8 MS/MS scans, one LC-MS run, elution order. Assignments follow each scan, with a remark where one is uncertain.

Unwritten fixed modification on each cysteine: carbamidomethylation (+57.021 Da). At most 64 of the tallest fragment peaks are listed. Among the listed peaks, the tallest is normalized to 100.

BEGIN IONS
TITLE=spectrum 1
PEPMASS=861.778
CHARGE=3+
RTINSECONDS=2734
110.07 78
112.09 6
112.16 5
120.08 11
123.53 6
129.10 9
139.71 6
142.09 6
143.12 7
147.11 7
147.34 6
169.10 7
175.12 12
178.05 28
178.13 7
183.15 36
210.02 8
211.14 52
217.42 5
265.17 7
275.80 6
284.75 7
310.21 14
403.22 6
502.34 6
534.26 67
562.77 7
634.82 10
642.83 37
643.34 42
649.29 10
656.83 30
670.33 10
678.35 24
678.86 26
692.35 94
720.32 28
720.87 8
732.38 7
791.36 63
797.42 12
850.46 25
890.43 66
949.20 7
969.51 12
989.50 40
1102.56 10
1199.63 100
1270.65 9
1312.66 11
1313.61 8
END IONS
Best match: LGEDKREVTFHAPLVVAADGNSTR selected as M+1
ID confidence: high
Other possibilities: nothing close
Modifications: none
Formula: C111H180N34O37
Monoisotopic mass: 2581.3249 Da
Fragment annotation: 110.07: imm. H | 112.09: imm. R-NH3 | 120.08: imm. F | 143.12: a2 | 169.10: internal AP | 175.12: y1 | 183.15: internal PL-CO | 211.14: internal PL | 310.21: internal PLV | 534.26: y5 | 649.29: y6 | 656.83: b11++ | 692.35: b12++ | 720.32: y7 | 791.36: y8 | 797.42: b14++ | 890.43: y9 | 989.50: y10 | 1199.63: y12 | 1312.66: b11

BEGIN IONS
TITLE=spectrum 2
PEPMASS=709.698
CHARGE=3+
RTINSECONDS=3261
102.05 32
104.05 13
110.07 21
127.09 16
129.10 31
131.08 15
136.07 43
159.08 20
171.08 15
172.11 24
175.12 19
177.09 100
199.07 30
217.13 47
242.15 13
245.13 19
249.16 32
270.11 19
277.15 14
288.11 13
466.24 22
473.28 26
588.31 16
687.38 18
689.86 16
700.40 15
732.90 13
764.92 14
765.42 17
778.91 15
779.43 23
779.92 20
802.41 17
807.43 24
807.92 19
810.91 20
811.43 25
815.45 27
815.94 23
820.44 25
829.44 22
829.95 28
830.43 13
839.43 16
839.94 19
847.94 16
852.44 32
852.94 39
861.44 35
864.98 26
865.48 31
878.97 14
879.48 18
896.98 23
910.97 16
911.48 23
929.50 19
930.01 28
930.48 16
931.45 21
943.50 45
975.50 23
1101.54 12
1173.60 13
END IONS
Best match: IYTLM(ox)RERELGIETVESA selected as M+1
ID confidence: moderate
Other possibilities: nothing close
Fragment annotation: 102.05: imm. E | 104.05: imm. M | 136.07: imm. Y | 159.08: y2-H2O | 177.09: y2 | 249.16: a2 | 277.15: b2 | 288.11: y3-H2O | 689.86: b11++ | 802.41: b13-NH3++ | 810.91: b13++ | 852.44: b14-H2O++ | 852.94: b14-H2O++ isotope | 861.44: b14++ | 910.97: b15++ | 911.48: b15++ isotope | 975.50: b16++

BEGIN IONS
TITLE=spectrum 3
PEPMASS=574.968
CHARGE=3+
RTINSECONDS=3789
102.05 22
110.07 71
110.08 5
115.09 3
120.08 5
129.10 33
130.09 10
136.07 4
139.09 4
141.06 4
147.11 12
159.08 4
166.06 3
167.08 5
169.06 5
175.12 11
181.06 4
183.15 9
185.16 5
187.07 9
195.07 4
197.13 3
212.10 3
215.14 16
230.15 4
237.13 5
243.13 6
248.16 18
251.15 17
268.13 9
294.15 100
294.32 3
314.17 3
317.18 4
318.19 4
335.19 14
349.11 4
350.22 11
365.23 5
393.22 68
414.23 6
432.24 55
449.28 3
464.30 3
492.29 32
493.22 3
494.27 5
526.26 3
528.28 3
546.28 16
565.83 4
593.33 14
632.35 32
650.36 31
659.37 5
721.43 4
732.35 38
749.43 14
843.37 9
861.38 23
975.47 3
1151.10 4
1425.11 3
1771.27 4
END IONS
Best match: (carb)-IHVVTGVIEGENPSTK
ID confidence: high
Other possibilities: nothing close
Modifications: carbamylation on the N-terminus
Formula: C74H123N21O26
Monoisotopic mass: 1721.8948 Da
Fragment annotation: 102.05: imm. E | 110.07: imm. H | 129.10: a1 | 130.09: y1-NH3 | 141.06: internal TG-H2O | 147.11: y1 | 159.08: internal TG | 169.06: internal EG-H2O | 187.07: internal EG | 212.10: internal NP | 215.14: internal IE-CO | 230.15: y2-H2O | 237.13: internal HV | 243.13: internal IE | 248.16: y2 | 294.15: b2 | 317.18: y3-H2O | 335.19: y3 | 365.23: a3 | 393.22: b3 | 414.23: y4-H2O | 432.24: y4 | 492.29: b4 | 528.28: y5-H2O | 546.28: y5 | 593.33: b5 | 632.35: b6-H2O | 650.36: b6 | 721.43: a7 | 732.35: y7 | 749.43: b7

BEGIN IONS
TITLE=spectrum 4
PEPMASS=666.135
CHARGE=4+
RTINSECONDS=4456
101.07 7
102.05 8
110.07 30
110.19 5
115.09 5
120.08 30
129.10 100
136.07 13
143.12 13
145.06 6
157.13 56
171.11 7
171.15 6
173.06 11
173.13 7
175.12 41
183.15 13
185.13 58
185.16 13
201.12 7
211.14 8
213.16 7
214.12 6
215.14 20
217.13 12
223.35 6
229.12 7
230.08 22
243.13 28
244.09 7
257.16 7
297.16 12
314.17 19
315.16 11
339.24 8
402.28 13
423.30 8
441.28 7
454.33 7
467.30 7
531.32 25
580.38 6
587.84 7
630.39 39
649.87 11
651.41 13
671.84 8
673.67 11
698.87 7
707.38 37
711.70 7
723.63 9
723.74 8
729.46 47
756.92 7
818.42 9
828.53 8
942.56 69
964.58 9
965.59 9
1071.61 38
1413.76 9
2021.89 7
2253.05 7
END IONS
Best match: LALEAPLKQIAVN(deam)GGLEGGVVVEKVR selected as M+1
ID confidence: high
Other possibilities: nothing close
Modifications: deamidation on N13
Formula: C119H206N32O36
Monoisotopic mass: 2659.5273 Da
Fragment annotation: 101.07: imm. Q | 102.05: imm. E | 143.12: internal AV-CO | 145.06: internal N(deam)G-CO | 157.13: a2 | 171.11: internal AV | 173.06: internal N(deam)G | 175.12: y1 | 183.15: internal PL-CO | 185.13: b2 | 201.12: internal VE-CO | 211.14: internal PL | 214.12: internal GGV | 215.14: internal LE-CO | 229.12: internal VE | 230.08: internal N(deam)GG | 243.13: internal LE | 244.09: internal EGG | 257.16: y2-NH3 | 314.17: internal ALE | 339.24: internal PLK | 402.28: y3 | 441.28: internal KQIA | 467.30: internal PLKQ | 531.32: y4 | 580.38: internal PLKQI | 630.39: y5 | 649.87: y13++ | 651.41: internal PLKQIA | 698.87: y14-NH3++ | 707.38: y14++ | 729.46: y6 | 756.92: y15++ | 828.53: y7 | 942.56: y9 | 964.58: b9 | 965.59: b9 isotope | 1071.61: y10 | 1413.76: y14

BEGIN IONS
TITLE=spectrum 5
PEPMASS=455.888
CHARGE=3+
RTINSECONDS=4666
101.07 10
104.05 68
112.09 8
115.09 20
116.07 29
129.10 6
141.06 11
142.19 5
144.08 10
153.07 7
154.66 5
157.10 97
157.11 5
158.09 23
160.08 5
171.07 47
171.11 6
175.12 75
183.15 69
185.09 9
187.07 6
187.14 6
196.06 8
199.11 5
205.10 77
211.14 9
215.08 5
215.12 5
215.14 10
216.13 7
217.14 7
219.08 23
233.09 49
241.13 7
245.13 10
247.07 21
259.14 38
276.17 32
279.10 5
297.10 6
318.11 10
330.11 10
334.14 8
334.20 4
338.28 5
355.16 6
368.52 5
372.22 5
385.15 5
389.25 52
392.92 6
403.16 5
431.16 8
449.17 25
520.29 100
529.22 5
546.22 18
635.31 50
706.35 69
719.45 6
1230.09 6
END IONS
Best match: TMTDPIADMLTR selected as M+1
ID confidence: very high
Other possibilities: nothing close
Modifications: none
Formula: C56H97N15O20S2
Monoisotopic mass: 1363.6476 Da
Fragment annotation: 104.05: imm. M | 112.09: imm. R-NH3 | 157.11: y1-H2O | 158.09: y1-NH3 | 175.12: y1 | 183.15: internal PI-CO | 187.07: internal AD | 187.14: internal LT-CO | 205.10: a2 | 211.14: internal PI | 215.08: b2-H2O | 215.14: internal LT | 217.14: internal ML-CO | 219.08: internal DM-CO | 233.09: b2 | 245.13: internal ML | 247.07: internal DM | 259.14: y2-NH3 | 276.17: y2 | 318.11: internal ADM | 334.14: b3 | 372.22: y3-NH3 | 389.25: y3 | 431.16: b4-H2O | 449.17: b4 | 520.29: y4 | 546.22: b5 | 635.31: y5 | 706.35: y6

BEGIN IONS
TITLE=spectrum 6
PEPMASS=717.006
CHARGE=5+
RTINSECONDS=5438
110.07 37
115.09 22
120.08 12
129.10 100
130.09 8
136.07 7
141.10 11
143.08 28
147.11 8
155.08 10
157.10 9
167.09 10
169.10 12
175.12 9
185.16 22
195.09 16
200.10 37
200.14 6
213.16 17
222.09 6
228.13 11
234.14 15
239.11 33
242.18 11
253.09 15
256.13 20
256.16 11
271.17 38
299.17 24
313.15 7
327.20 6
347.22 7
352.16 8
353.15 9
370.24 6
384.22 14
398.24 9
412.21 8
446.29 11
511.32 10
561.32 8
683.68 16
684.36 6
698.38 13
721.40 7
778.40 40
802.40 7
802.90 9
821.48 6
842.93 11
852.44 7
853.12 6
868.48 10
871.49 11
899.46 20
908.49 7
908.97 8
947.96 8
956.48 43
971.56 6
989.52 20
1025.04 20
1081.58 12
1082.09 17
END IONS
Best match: AAGVVLLKPASPGTGVIAGGPVRAVLECAGIHDVLSK selected as M+1
ID confidence: high
Other possibilities: nothing close
Modifications: only the fixed ones
Formula: C159H271N45O46S
Monoisotopic mass: 3578.9971 Da
Fragment annotation: 110.07: imm. H | 115.09: a2 | 129.10: y1-H2O | 130.09: y1-NH3 | 143.08: b2 | 147.11: y1 | 200.10: b3 | 228.13: internal AGV | 234.14: y2 | 256.13: internal PAS | 256.16: internal GVV | 271.17: a4 | 299.17: b4 | 313.15: internal ASPG | 327.20: internal AGVV | 347.22: y3 | 352.16: internal HDV | 384.22: internal KPAS | 398.24: b5 | 446.29: y4 | 511.32: b6 | 561.32: y5 | 698.38: y6 | 721.40: y21+++ | 821.48: b19-H2O++ | 868.48: y8 | 989.52: y19++ | 1025.04: y20++ | 1081.58: y21++ | 1082.09: y21++ isotope

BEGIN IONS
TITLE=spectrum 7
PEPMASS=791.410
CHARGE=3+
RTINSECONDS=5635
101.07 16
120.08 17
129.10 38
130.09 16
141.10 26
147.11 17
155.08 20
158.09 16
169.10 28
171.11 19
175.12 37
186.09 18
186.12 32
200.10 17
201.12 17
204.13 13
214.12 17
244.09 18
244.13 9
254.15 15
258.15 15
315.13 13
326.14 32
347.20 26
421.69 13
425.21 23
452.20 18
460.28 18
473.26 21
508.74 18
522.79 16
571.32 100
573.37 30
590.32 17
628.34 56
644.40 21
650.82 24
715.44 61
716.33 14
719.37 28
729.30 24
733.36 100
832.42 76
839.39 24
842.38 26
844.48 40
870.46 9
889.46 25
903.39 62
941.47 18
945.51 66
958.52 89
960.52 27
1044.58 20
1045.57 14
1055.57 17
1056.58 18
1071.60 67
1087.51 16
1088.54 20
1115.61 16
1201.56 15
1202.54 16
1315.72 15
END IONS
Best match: RTPGM(ox)TGADLANVLNEAALLTAR selected as M+1
ID confidence: low
Other possibilities: RTPGM(ox)TGADLAN(deam)VLNEAALLTAR (very low); RTP(ox)GMTGADLANVLNEAALLTAR selected as M+1 (very low)
Fragment annotation under the best match: 158.09: y1-NH3 | 175.12: y1 | 244.09: internal GAD | 258.15: b2 | 315.13: internal NEA | 347.20: y3 | 452.20: b9++ | 460.28: y4 | 508.74: b10++ | 644.40: y6 | 650.82: b13++ | 715.44: y7 | 839.39: b9-CH4SO | 844.48: y8 | 903.39: b9 | 958.52: y9 | 1071.60: y10 | 1087.51: b11 | 1201.56: b12

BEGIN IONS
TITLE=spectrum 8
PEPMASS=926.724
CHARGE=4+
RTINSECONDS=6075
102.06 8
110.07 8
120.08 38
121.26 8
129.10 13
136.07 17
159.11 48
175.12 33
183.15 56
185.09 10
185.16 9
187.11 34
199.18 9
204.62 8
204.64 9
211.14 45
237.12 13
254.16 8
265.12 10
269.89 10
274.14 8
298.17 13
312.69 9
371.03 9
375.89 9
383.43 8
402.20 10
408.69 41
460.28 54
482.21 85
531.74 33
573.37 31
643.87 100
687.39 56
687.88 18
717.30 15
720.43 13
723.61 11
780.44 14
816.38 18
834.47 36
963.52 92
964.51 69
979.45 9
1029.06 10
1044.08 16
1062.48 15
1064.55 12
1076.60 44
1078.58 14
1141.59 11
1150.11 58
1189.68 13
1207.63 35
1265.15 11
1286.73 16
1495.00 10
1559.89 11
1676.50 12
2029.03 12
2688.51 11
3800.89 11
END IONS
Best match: MRHYEVM(ox)VILDPDLEERSVSPLIENFLSVVR selected as M+2
ID confidence: very high
Other possibilities: nothing close
Modifications: oxidation on M7
Formula: C164H265N43O50S2
Monoisotopic mass: 3700.8957 Da
Fragment annotation: 102.06: imm. E | 110.07: imm. H | 120.08: imm. F | 136.07: imm. Y | 159.11: internal SV-CO | 175.12: y1 | 183.15: internal PL-CO | 185.09: internal SP | 187.11: internal SV | 211.14: internal PL | 274.14: internal SVS | 298.17: internal SPL | 408.69: b6++ | 460.28: y4 | 482.21: b7++ | 531.74: b8++ | 573.37: y5 | 643.87: y11++ | 687.39: y12++ | 717.30: b5 | 720.43: y6 | 780.44: y14++ | 816.38: b6 | 834.47: y7 | 963.52: y8 | 1044.08: y18++ | 1062.48: b8 | 1076.60: y9 | 1141.59: y20-NH3++ | 1150.11: y20++ | 1189.68: y10 | 1207.63: y21++ | 1286.73: y11 | 1559.89: y14

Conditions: The sample comes from Streptomyces coelicolor A3(2). Conditions of this sample: strain: A3(2); material: 70S ribosome fraction; genotype: wild type; treatment: untreated. Proteins were subjected to digestion with trypsin. The fragmentation method was HCD, and the measurements were made on Q Exactive.